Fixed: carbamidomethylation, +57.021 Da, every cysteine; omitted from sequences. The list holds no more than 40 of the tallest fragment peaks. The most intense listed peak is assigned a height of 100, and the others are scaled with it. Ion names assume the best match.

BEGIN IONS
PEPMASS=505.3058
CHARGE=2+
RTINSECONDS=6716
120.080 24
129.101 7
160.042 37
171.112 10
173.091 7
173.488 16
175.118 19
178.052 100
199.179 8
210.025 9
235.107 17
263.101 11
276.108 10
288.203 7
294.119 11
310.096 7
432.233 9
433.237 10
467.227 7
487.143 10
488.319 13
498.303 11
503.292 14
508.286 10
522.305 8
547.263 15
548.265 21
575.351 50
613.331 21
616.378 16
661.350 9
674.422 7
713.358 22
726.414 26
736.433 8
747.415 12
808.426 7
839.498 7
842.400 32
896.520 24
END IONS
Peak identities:
y4 498.303
y5 613.331
y6 726.414
y7 839.498
y8 896.520
b2 171.112
y1-H2O 129.101
Potential peptides:
  LGLLDTHLK (prob. 0.90)
Modified residues: none; Chemical formula: C46H80N12O13; Mass error: +0.3 ppm; Matched intensity: 16%; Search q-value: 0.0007; Taxon: Mus musculus; Cleavage: one end was not made by the enzyme; Residues whose order the peaks leave open: T6-K9

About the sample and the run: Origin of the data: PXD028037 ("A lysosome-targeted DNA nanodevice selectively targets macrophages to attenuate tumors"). The material is from Mus musculus. Protein cleavage by trypsin. Tandem mass spectra were obtained on Orbitrap Fusion Lumos by means of HCD fragmentation.